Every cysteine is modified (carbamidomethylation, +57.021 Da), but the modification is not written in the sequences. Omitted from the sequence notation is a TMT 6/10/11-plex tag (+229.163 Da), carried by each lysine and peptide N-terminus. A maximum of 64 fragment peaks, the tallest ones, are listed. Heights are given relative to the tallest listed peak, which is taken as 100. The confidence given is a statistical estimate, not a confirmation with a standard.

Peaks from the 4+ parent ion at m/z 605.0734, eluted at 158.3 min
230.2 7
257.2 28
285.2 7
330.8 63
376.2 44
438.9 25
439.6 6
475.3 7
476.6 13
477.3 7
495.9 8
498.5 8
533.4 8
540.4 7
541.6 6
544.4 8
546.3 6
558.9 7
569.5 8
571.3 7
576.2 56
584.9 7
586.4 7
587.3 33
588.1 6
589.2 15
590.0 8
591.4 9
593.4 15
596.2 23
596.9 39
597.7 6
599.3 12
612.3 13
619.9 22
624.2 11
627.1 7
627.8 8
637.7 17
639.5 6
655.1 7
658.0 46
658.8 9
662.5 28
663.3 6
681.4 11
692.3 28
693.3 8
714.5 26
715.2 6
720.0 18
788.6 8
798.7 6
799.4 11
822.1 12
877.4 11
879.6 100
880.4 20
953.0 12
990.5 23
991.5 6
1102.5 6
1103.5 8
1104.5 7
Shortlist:
* FTVDAGGLIHCIEDFHK - 99%
Mods: only the fixed ones; Elemental formula: C104[13C]8H171N25[15N]2O30S; Calculated mass: 2416.2615 Da; Precursor mass error: +1.2 ppm; Source protein: Lipoma-preferred partner (LPP, Q93052); Position in protein: 514-530; Protein's organism: Homo sapiens; Observed mass: 2416.264 Da; Termini: one end was not made by the enzyme
Fragment assignments: y1 at 376.2, y2++ at 257.2, y3++ at 330.8, y7++ at 589.2, y8++ at 658.0, y9++ at 714.5, y9+++ at 476.6, y11++ at 799.4, y11+++ at 533.4, y13+++ at 576.2, b4 at 692.3, b7 at 877.4, b8 at 990.5, b8++ at 495.9, b9 at 1103.5, b13++ at 822.1, b14++ at 879.6, b15++ at 953.0, b16+++ or y16+++ at 681.4, b4 iso1 at 693.3, b8 iso1 at 991.5, b9 iso1 at 1104.5

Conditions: Organism: Homo sapiens. Digestion of the proteins employed trypsin. Spectra from Orbitrap Fusion, fragmentation method CID. Expect fragment mass errors of up to 0.5 m/z.